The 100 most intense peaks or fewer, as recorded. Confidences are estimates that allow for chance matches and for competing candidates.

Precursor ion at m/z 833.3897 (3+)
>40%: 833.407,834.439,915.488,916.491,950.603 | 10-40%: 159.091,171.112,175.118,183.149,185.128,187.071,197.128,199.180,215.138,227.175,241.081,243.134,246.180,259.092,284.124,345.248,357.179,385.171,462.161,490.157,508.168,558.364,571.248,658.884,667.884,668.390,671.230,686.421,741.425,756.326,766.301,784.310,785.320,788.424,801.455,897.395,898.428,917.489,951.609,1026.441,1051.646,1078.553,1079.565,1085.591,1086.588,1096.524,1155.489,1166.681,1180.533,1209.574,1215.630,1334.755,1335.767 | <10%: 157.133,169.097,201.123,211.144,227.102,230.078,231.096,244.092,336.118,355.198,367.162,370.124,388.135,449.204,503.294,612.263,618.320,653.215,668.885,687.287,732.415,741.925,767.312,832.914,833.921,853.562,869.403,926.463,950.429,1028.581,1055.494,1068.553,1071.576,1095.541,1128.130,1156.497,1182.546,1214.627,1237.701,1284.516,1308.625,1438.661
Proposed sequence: N[Deamidated]GYGDYLIEEEEGINDQNVVVK
Confidence: 98%
Calculated mass: 2497.1496 Da; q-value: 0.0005; Residues whose order the peaks leave open: N1-Y3, G4-D5, N18-V19, V21-K22
Annotation: 246.180 y2, 345.248 y3, 558.364 y5, 686.421 y6, 801.455 y7, 915.488 y8, 1028.581 y9, 1085.591 y10, 1214.627 y11, 336.118 b3, 508.168 b5, 671.230 b6, 784.310 b7, 897.395 b8, 1026.441 b9, 1155.489 b10, 1284.516 b11, 1068.553 y10-NH3, 490.157 b5-H2O, 653.215 b6-H2O, 766.301 b7-H2O, 869.403 a8, 370.124 internal EEE-H2O, 388.135 internal EEE, 449.204 internal GDYL, 916.491 y8 13C, 917.489 y8 13C2, 1086.588 y10 13C, 1156.497 b10 13C

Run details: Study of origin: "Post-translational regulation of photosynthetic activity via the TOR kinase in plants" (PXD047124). Organism of origin: Nicotiana benthamiana. The sample: material: leaf; treatment: biotin labelling; time: 2 h; extract: streptavidin enrichment of biotinylated proteins. enzyme=trypsin. The instrument in this experiment was Q Exactive; ions were fragmented by HCD.